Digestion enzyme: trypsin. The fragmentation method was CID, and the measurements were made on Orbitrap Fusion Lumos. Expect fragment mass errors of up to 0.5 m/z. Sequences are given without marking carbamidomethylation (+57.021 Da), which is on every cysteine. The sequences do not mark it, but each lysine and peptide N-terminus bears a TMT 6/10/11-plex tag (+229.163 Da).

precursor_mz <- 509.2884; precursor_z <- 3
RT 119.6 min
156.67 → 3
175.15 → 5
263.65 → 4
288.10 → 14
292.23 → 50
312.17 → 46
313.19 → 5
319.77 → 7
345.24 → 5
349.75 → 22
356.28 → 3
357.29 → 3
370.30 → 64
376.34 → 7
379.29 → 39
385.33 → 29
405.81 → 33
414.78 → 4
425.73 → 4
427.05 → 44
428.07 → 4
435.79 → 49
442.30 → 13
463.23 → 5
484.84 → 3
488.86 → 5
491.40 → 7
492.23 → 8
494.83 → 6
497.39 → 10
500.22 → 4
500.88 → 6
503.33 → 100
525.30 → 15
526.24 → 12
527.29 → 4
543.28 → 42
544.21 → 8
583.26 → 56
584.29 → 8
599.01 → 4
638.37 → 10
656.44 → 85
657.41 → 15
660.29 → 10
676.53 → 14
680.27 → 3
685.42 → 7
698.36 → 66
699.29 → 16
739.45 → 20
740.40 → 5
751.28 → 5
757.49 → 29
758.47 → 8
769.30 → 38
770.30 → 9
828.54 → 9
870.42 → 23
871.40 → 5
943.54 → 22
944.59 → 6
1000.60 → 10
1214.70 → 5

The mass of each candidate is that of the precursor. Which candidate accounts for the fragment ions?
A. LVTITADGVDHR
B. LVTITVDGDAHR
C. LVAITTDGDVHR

A
Looking at matched b and y ions, we get 24 for A, 14 for B and 15 for C.

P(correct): 99%
Identified fragments:
m/z 156.67: y2++
m/z 175.15: y1
m/z 263.65: y4++
m/z 292.23: y5++
m/z 312.17: y2
m/z 349.75: y6++
m/z 376.34: y7-H2O++
m/z 379.29: b5++
m/z 385.33: y7++
m/z 405.81: b6-H2O++
m/z 414.78: b6++
m/z 427.05: y3
m/z 428.07: y3 isotope
m/z 435.79: y8++
m/z 442.30: b2
m/z 463.23: b7-H2O++
m/z 500.88: b8++
m/z 503.33: prec-H2O+++
m/z 525.30: b3-H2O
m/z 526.24: y4
m/z 527.29: y4 isotope
m/z 583.26: y5
m/z 584.29: y5 isotope
m/z 599.01: b10-H2O++
m/z 638.37: b4-H2O
m/z 656.44: b4
m/z 657.41: b4 isotope
m/z 676.53: b11++
m/z 680.27: y6-H2O
m/z 698.36: y6
m/z 699.29: y6 isotope
m/z 739.45: b5-H2O
m/z 740.40: b5-H2O isotope
m/z 751.28: y7-H2O
m/z 757.49: b5
m/z 758.47: b5 isotope
m/z 769.30: y7
m/z 770.30: y7 isotope
m/z 828.54: b6
m/z 870.42: y8
m/z 871.40: y8 isotope
m/z 943.54: b7
m/z 944.59: b7 isotope
m/z 1000.60: b8
m/z 1214.70: b10